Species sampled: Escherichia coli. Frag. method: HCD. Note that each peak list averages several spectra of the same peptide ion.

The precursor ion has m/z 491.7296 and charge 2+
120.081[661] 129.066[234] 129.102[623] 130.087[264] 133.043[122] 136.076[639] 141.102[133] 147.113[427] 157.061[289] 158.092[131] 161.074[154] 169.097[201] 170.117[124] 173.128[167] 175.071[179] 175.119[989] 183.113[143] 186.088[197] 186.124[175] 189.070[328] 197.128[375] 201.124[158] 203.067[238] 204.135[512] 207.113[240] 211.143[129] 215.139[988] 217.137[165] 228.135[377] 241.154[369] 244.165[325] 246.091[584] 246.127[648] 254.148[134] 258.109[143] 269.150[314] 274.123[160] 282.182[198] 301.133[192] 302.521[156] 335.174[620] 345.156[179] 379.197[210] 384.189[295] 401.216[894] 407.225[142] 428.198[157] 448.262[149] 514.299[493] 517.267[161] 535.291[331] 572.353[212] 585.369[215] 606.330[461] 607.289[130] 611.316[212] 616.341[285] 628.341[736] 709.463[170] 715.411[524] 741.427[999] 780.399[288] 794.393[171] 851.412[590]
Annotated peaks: 147.113: y1 +K | 204.135: y2 +G | 335.174: y3 +M | 448.262: y4 +L | 535.291: y5 +S | 606.330: y6 +A | 794.393: y8 +GM | 851.412: y9 +G | 189.070: b2 +MG | 246.091: b3 +G | 129.102: y1-H2O | 130.087: y1-NH3 | 186.124: y2-H2O | 161.074: a2
Peptide candidates:
1) MGGMASLMGK [0.99]
Mods: none
Elemental formula: C39H71N11O12S3
Intensity explained: 25%
From protein: Signal recognition particle protein (ffh, P0AGD7)
Location: 344-353
Protein's organism: Escherichia coli